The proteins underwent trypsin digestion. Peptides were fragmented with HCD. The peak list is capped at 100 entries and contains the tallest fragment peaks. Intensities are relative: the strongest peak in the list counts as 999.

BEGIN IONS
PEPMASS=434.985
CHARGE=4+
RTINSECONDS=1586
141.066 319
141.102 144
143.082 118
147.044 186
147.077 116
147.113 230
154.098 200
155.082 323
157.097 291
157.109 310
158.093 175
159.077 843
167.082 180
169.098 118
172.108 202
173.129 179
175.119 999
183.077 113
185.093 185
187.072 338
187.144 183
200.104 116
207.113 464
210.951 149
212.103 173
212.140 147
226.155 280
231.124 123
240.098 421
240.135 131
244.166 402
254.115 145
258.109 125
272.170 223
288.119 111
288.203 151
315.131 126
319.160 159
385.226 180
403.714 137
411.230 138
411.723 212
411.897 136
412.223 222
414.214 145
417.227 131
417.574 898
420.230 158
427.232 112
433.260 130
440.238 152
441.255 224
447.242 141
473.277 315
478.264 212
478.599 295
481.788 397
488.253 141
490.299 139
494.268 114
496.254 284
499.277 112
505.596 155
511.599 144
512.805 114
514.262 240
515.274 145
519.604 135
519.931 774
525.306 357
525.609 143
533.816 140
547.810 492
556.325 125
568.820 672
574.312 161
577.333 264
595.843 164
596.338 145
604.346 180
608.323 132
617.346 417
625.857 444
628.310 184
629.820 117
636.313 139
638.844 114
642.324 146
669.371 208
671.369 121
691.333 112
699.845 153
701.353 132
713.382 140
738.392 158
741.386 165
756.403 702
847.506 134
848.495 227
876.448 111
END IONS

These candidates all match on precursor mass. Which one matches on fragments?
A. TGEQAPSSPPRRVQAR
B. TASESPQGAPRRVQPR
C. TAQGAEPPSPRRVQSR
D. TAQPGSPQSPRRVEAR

Answer: A
Ion matches (b and y): 10 for A, 3 for B, 2 for C and 2 for D.

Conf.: confident, 99%
Annotated peaks: b2-H2O (141.066), y1-H2O (157.109), y1-NH3 (158.093), b2 (159.077), y1 (175.119), b3 (288.119), internal-GEQ (315.131), y10^3 (385.226), y11^3 (417.574), y7-NH3^2 (433.260), y12^3 (441.255), y8-NH3^2 (481.788), y8^2 (490.299), y9-NH3^2 (525.306), y9^2 (533.816), y10-NH3^2 (568.820), y10^2 (577.333), y11-NH3^2 (617.346), y11^2 (625.857)